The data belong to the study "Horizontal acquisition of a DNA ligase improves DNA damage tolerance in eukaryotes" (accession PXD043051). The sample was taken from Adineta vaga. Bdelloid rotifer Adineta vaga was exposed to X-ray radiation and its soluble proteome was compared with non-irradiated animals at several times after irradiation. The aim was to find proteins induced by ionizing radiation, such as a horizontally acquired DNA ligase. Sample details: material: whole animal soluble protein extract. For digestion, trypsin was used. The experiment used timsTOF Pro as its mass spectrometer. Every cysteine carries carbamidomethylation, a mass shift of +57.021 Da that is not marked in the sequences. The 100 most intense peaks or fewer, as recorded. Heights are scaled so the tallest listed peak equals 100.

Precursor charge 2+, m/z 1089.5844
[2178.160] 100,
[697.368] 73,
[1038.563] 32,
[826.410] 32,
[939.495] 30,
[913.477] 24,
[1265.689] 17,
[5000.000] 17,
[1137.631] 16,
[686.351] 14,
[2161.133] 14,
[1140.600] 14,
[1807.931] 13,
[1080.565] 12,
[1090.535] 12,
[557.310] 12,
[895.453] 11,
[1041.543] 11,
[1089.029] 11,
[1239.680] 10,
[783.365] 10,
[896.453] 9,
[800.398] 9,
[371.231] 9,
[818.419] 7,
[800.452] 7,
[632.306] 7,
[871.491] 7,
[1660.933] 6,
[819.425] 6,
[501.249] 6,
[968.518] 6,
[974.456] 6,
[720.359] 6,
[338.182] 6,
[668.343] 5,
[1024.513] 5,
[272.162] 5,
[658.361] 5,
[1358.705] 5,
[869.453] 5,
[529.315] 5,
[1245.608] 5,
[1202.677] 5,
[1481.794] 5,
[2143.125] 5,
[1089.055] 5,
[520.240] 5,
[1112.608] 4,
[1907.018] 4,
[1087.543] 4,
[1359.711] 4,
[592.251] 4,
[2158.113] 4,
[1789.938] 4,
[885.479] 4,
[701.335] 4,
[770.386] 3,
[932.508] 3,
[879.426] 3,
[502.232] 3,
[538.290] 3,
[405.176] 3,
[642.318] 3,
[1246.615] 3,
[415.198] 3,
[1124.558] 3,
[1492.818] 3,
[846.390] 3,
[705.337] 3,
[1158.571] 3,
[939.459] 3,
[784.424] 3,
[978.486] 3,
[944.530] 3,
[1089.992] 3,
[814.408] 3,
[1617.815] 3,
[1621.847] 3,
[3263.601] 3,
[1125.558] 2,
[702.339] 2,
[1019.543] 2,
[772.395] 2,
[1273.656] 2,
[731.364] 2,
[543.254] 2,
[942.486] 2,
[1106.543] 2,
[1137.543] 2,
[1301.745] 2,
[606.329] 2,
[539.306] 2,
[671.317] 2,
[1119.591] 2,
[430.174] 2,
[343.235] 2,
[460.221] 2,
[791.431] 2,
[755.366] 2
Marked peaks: 338.182 = y2; 501.249 = y3; 697.368 = y5; 826.410 = y6; 939.495 = y7; 1038.563 = y8; 1137.631 = y9; 1265.689 = y10; 1492.818 = y12; 1621.847 = y13; 1807.931 = y14; 371.231 = b4; 557.310 = b5; 686.351 = b6; 800.398 = b7; 913.477 = b8; 1041.543 = b9; 1140.600 = b10; 1239.680 = b11; 1481.794 = b13; 1789.938 = y14-H2O; 668.343 = b6-H2O; 783.365 = b7-NH3; 1024.513 = b9-NH3; 343.235 = a4; 529.315 = a5; 658.361 = a6; 772.395 = a7; 885.479 = a8; 1112.608 = a10; 2178.160 = precursor; 430.174 = int WEN; 543.254 = int IWEN
Candidates, best first:
* SGLIWENIQVVLEPVYYR (near certain, 99%)
Modifications: none; Molecular formula: C103H156N24O28; Matched intensity: 62%; Precursor neutral mass: 2177.154 Da; Order not shown by the fragments: S1-I4, P14-V15, Y17-R18